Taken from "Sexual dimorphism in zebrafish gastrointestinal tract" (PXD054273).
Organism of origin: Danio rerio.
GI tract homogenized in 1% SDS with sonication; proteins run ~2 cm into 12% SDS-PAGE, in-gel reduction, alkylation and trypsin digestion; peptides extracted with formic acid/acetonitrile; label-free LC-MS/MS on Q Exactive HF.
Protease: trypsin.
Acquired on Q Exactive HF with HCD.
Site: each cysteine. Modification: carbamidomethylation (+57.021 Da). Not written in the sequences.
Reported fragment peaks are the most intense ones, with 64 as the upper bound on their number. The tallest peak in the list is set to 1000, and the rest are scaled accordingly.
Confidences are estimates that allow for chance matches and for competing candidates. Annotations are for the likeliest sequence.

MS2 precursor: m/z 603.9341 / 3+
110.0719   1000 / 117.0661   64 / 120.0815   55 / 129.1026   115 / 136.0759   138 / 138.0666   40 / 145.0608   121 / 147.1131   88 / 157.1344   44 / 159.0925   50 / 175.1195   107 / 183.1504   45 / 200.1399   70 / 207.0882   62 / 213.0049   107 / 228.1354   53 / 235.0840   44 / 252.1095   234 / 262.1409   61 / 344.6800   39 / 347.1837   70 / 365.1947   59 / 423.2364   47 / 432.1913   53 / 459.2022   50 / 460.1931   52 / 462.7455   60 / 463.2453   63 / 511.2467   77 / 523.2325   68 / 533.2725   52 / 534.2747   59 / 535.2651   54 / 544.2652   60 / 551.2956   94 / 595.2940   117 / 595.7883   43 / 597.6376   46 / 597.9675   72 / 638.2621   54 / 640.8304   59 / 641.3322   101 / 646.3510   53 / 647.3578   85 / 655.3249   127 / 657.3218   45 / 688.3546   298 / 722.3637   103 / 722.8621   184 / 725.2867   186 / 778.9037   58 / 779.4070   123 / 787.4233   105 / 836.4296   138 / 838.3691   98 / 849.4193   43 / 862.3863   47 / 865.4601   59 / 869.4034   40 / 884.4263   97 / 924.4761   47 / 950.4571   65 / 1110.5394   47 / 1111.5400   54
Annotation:
  147.1131 y1
  262.1409 y2
  849.4193 y8
  950.4571 y9
  544.2652 y10 2+
  145.0608 b2
  129.1026 y1-H2O
  535.2651 y10-H2O 2+
  117.0661 a2
  110.0719 immonium H
  136.0759 immonium Y
  159.0925 immonium W
Proposed peptide: SGS[Formyl]NWYHTCGGSLIDK [30%] / [Formyl]-SGSNWYHTCGGSLIDK [5%]
Too few site-determining ions to place the modification firmly.
Neutral mass: 1808.780 Da